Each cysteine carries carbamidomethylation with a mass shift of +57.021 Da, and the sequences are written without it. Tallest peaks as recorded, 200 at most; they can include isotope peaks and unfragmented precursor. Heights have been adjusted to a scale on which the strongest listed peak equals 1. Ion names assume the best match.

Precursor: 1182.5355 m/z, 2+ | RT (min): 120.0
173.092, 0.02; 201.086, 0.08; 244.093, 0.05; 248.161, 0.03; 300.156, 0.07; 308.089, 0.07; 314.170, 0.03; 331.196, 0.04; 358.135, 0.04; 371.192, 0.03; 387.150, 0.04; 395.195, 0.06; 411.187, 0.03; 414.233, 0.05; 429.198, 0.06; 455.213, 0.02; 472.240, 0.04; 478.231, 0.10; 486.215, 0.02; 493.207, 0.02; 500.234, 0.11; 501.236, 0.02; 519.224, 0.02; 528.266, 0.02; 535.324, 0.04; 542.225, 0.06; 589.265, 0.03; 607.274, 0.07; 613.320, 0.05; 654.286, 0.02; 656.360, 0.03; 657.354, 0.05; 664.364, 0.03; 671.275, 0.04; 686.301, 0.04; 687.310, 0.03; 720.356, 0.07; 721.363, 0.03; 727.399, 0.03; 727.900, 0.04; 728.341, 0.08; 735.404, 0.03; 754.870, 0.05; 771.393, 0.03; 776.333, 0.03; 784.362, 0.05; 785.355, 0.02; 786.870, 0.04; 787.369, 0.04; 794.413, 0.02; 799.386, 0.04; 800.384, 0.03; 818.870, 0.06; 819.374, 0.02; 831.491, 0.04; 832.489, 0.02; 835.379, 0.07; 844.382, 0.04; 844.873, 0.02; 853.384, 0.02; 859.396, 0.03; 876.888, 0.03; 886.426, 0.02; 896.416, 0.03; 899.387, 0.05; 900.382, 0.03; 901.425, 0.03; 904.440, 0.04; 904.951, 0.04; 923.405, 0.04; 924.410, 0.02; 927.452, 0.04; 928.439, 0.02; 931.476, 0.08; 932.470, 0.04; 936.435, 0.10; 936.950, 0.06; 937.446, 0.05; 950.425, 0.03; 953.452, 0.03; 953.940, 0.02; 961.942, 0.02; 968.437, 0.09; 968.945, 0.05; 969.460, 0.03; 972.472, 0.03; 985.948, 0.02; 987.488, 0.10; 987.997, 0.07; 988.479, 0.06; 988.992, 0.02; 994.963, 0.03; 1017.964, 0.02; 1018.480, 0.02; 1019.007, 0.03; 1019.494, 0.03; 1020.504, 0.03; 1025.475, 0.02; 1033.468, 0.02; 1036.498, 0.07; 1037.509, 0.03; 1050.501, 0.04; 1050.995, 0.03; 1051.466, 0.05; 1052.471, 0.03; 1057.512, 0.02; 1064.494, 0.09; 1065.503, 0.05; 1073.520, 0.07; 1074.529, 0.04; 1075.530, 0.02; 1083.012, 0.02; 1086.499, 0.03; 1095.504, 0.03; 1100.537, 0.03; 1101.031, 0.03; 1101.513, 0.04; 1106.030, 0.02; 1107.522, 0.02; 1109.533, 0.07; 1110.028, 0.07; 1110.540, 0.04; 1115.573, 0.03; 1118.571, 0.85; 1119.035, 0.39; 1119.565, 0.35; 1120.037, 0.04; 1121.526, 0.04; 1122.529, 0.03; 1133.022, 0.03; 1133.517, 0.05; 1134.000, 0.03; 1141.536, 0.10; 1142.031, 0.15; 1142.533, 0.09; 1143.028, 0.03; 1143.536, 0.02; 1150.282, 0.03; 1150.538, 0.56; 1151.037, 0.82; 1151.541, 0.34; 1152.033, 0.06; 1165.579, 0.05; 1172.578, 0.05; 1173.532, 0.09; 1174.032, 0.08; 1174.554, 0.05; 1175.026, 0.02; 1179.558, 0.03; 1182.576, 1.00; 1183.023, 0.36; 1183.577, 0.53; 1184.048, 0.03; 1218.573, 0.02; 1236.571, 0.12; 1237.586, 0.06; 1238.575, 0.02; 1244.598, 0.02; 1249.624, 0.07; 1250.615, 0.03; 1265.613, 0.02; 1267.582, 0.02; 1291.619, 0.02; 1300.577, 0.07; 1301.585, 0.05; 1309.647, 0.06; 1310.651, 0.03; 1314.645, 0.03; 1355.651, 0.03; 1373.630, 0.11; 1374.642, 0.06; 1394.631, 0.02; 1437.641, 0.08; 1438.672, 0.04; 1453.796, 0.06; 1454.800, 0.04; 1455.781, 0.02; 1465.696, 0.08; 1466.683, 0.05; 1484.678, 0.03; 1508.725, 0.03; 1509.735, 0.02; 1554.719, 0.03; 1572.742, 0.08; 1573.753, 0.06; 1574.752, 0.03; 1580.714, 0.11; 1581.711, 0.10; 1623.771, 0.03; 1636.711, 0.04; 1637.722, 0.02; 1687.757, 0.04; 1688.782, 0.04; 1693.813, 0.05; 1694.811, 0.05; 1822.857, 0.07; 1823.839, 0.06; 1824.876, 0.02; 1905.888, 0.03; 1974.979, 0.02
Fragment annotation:
- a2, 173.092
- b2, 201.086
- y2, 248.161
- internal LDA, 300.156
- b3, 314.170
- y3-CH4SO, 331.196
- internal ALDA, 371.192
- y3, 395.195
- b4-H2O, 411.187
- b4, 429.198
- a5, 472.240
- y4-CH4SO, 478.231
- b5, 500.234
- b5 M+1, 501.236
- y4, 542.225
- y5-CH4SO, 607.274
- b6, 613.320
- y5, 671.275
- y6-CH4SO, 720.356
- y6-CH4SO M+1, 721.363
- b7, 728.341
- a8, 771.393
- y6, 784.362
- y14-CH4SO 2+, 786.870
- y14-CH4SO 2+ M+1, 787.369
- b8, 799.386
- b8 M+1, 800.384
- y14 2+, 818.870
- y14 2+ M+1, 819.374
- y7, 899.387
- b9, 927.452
- y17 2+, 968.437
- y17 2+ M+1, 968.945
- y9-CH4SO, 1051.466
- y9-CH4SO M+1, 1052.471
- b10, 1064.494
- b10 M+1, 1065.503
- b11, 1121.526
- b11 M+1, 1122.529
- prec-CH4SO 2+, 1150.538
- prec-CH4SO 2+ M+1, 1151.037
- prec-CH4SO 2+ M+2, 1151.541
- prec-CH4SO 2+ M+3, 1152.033
- prec-H2O 2+, 1173.532
- prec-H2O 2+ M+1, 1174.032
- y10-CH4SO, 1179.558
- y11-CH4SO, 1236.571
- b12, 1249.624
- y11, 1300.577
- y11 M+1, 1301.585
- y12-CH4SO, 1373.630
- y12-CH4SO M+1, 1374.642
- y12, 1437.641
- b14, 1465.696
- y14-CH4SO, 1572.742
- y14-CH4SO M+1, 1573.753
- y14-CH4SO M+2, 1574.752
- b15, 1580.714
- b15 M+1, 1581.711
- y14, 1636.711
- y14 M+1, 1637.722
- y15-CH4SO, 1687.757
- b16, 1693.813
- b16 M+1, 1694.811
- b17, 1822.857
- b18-CH4SO, 1905.888
Proposed peptides:
1. AELDALDAQHGKTDDIEM(+15.99)M(+15.99)TK 0.99
Calculated mass: 2363.0621 Da; Bond coverage: 17 of 20; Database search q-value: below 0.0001; Protein: Amino acid transporter (slc1a2b, A0A8N7UZX7); Residues: 485-505; Organism: Danio rerio

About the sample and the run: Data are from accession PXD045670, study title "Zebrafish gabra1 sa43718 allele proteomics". The material is from Danio rerio. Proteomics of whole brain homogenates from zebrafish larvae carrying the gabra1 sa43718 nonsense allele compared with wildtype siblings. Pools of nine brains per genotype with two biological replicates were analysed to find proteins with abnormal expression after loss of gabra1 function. The sample: material: whole brain homogenate. Proteolysis: trypsin. Tandem mass spectra were obtained on Q Exactive.